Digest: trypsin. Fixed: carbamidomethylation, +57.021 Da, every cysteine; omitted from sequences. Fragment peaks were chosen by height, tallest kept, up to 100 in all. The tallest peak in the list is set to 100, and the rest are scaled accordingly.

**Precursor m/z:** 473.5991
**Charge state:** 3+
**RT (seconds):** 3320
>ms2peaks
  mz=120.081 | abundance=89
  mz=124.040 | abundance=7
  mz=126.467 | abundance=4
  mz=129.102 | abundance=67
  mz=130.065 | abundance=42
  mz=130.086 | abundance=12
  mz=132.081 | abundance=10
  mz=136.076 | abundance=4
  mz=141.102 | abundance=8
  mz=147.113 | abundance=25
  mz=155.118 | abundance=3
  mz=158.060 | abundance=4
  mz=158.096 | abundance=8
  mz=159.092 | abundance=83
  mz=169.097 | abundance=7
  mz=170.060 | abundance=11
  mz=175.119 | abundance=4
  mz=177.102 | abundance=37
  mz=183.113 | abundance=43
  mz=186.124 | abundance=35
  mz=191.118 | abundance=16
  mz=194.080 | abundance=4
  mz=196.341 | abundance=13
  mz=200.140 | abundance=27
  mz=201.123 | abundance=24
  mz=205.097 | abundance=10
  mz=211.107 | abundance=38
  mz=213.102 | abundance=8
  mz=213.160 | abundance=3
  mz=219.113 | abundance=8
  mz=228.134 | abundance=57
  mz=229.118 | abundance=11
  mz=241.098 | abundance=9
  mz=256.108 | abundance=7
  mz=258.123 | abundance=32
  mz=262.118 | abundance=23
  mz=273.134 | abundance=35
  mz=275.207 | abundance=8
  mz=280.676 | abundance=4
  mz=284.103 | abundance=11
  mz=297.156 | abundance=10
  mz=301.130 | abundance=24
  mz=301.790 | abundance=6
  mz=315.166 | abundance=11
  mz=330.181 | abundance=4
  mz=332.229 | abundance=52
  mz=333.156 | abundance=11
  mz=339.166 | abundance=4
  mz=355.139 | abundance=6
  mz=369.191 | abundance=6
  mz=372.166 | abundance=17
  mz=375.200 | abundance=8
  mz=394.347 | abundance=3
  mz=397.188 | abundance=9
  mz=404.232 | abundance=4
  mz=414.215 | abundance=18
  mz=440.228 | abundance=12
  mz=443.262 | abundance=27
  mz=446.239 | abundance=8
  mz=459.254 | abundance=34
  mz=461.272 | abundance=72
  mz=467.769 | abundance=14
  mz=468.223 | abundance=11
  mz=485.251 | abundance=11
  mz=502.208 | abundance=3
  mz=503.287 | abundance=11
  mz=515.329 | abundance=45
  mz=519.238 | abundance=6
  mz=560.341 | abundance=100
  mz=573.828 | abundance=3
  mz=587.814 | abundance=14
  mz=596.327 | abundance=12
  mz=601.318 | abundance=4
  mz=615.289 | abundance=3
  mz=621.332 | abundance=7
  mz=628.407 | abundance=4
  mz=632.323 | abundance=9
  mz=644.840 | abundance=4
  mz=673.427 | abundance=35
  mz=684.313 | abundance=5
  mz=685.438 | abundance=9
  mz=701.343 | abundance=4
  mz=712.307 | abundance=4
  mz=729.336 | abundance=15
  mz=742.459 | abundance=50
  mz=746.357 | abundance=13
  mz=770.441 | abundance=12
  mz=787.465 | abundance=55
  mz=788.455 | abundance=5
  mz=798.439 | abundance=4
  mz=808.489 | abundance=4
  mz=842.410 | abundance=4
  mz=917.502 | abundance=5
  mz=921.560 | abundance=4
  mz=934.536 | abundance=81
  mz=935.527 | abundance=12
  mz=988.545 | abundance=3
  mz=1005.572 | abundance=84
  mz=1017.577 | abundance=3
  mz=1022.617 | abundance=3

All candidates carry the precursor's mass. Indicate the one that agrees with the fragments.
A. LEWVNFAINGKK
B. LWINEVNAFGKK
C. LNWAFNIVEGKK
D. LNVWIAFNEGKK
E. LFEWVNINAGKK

Answer: C, LNWAFNIVEGKK. Tally of matched b and y ions: 3 for A, 3 for B, 18 for C, 6 for D and 3 for E.

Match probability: 99%
What each peak is: 147.113 = y1+, 275.207 = y2+, 332.229 = y3+, 461.272 = y4+, 560.341 = y5+, 280.676 = y5++, 673.427 = y6+, 787.465 = y7+, 934.536 = y8+, 467.769 = y8++, 1005.572 = y9+, 503.287 = y9++, 596.327 = y10++, 228.134 = b2+, 414.215 = b3+, 485.251 = b4+, 632.323 = b5+, 746.357 = b6+, 129.102 = y1-H2O+, 130.086 = y1-NH3+, 443.262 = y4-H2O+, 770.441 = y7-NH3+, 917.502 = y8-NH3+, 459.254 = y8-NH3++, 988.545 = y9-NH3+, 587.814 = y10-NH3++, 644.840 = y11-NH3++, 211.107 = b2-NH3+, 397.188 = b3-NH3+, 468.223 = b4-NH3+, 615.289 = b5-NH3+, 729.336 = b6-NH3+, 842.410 = b7-NH3+, 200.140 = a2+, 186.124 = internal GK, 191.118 = internal AF-CO, 201.123 = internal VE-CO, 213.160 = internal IV, 219.113 = internal AF, 229.118 = internal VE, 258.123 = internal WA, 273.134 = internal NW-CO, 297.156 = internal EGK-H2O, 301.130 = internal NW, 315.166 = internal EGK, 333.156 = internal AFN, 372.166 = internal NWA, 375.200 = internal FNI, 446.239 = internal AFNI, 519.238 = internal NWAF, 120.081 = imm. F, 159.092 = imm. W
Further peaks fit a co-eluting peptide: GFGGIGGILR, 2+, precursor 473.78. Ions: 175.119 = y1+, 205.097 = b2+, 262.118 = b3+, 515.329 = y5+, 685.438 = y7+, 742.459 = y8+